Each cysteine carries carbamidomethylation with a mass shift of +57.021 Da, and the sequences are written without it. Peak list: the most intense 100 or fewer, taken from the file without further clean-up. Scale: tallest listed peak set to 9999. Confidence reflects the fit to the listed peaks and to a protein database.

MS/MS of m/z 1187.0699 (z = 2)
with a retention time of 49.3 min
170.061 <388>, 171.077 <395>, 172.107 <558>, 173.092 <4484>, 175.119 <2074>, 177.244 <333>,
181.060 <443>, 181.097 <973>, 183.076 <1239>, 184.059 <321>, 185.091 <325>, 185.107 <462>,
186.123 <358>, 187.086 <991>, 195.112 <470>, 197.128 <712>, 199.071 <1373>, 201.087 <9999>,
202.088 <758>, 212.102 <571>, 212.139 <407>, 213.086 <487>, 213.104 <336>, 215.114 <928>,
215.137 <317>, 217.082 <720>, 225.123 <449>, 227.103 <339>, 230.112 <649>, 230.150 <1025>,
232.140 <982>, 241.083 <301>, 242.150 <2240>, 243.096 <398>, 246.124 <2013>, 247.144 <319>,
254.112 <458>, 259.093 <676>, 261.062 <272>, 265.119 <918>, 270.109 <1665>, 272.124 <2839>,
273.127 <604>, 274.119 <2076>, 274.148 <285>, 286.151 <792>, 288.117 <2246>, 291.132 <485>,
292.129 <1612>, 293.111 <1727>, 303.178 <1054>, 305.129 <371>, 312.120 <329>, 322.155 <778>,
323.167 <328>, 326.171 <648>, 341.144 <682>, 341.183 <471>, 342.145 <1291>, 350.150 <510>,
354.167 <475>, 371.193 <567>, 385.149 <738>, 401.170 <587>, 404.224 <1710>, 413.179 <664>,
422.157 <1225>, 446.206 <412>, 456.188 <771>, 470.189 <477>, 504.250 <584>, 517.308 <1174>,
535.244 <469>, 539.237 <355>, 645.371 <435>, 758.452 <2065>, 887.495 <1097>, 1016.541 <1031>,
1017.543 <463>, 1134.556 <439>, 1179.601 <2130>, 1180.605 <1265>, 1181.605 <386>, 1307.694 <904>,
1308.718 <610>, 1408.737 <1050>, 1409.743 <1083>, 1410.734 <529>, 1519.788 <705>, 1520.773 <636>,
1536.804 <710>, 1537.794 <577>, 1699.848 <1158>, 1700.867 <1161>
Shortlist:
* AEAESWYQTKYEELQITAGR | near certain
Mods: none; Formula: C105H157N27O36; Calculated mass: 2372.1285 Da; Mass error: -1.4 ppm; Intensity explained: 76%; Backbone bonds with an ion: 16 of 19; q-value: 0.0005; Observed mass: 2372.125 Da; Order not fixed by the main ion series: A1-E2, S5-Y7
Labelled peaks:
173.092: a2+
175.119: y1+
183.076: b2-H2O+
197.128: internal IT-H2O
199.071: internal ES-H2O
201.087: b2+
202.088: b2+ 13C
212.102: internal QT-H2O
212.139: internal TK-H2O
215.114: y2-NH3+
215.137: internal IT
217.082: internal ES
230.112: internal QT
230.150: internal TK
232.140: y2+
241.083: internal EE-H2O
242.150: internal LQ
246.124: internal SW-CO
254.112: b3-H2O+
259.093: internal EE
265.119: internal YE-CO
270.109: internal AES-H2O
272.124: b3+
273.127: b3+ 13C
274.119: internal SW
286.151: y3-NH3+
288.117: internal AES
292.129: internal YQ
293.111: internal YE
303.178: y3+
322.155: internal WY-CO
350.150: internal WY
371.193: internal ELQ
401.170: b4+
404.224: y4+
422.157: internal YEE
470.189: b5-H2O+
517.308: y5+
535.244: internal YEEL
645.371: y6+
758.452: y7+
887.495: y8+
1016.541: y9+
1017.543: y9+ 13C
1179.601: y10+
1180.605: y10+ 13C
1181.605: y10+ 13C2
1307.694: y11+
1408.737: y12+
1409.743: y12+ 13C
1519.788: y13-NH3+
1536.804: y13+
1537.794: y13+ 13C

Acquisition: Digestion protease: trypsin. Ions fragmented via HCD.